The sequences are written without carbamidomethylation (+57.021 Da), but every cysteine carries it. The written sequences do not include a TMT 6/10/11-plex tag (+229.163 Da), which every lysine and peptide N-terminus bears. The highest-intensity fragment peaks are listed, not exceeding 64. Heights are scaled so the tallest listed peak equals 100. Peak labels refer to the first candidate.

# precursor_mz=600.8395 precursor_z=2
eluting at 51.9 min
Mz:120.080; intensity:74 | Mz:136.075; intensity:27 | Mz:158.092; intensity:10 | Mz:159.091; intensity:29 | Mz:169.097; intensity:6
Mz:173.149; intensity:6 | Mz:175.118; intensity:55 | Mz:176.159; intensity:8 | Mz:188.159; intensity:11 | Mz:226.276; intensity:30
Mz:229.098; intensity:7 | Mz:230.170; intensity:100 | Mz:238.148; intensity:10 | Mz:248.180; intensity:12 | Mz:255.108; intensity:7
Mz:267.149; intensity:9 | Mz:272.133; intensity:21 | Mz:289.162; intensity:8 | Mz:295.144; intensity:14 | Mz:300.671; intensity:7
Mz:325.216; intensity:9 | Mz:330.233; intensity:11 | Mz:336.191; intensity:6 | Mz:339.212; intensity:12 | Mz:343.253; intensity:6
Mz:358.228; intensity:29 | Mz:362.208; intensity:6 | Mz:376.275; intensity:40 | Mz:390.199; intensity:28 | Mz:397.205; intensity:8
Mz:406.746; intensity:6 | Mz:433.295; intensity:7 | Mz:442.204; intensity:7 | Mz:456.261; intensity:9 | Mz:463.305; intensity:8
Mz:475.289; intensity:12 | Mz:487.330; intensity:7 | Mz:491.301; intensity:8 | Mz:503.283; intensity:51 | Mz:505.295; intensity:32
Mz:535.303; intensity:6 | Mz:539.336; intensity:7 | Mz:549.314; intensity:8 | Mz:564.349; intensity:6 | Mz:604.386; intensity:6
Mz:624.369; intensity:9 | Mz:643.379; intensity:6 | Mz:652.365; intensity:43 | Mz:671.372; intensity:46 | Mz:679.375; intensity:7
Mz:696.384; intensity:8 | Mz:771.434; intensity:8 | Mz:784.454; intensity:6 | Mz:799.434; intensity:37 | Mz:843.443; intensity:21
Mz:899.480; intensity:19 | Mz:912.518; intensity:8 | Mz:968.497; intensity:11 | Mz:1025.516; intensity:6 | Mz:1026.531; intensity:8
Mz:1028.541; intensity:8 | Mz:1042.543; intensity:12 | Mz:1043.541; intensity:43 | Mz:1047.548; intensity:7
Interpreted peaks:
175.118 y1 +R
289.162 y2 +N
549.314 y4 +FI
696.384 y5 +F
843.443 y6 +F
358.228 b1 +Q
505.295 b2 +F
652.365 b3 +F
799.434 b4 +F
912.518 b5 +I
158.092 y1-NH3
272.133 y2-NH3
330.233 a1
624.369 a3
771.434 a4
120.080 F immonium
230.170 tag ion
Proposed peptide: QFFFINR (very high, 99%)
Monoisotopic mass: 1199.6654 Da
Error: -0.8 ppm
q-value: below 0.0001
Protein: Mismatch repair endonuclease PMS2 (PMS2, P54278)
Precursor neutral mass: 1199.664 Da
Residues the ladder does not order: none

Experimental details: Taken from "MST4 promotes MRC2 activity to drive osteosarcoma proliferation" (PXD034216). The sample is from Homo sapiens. Experimental condition: strain: SaOS-2; material: osteosarcoma cells; tmt mix: MST4 overexpression and empty vector control, three replicates each. Digestion: trypsin. Fragmentation by HCD; spectra measured on Orbitrap Fusion.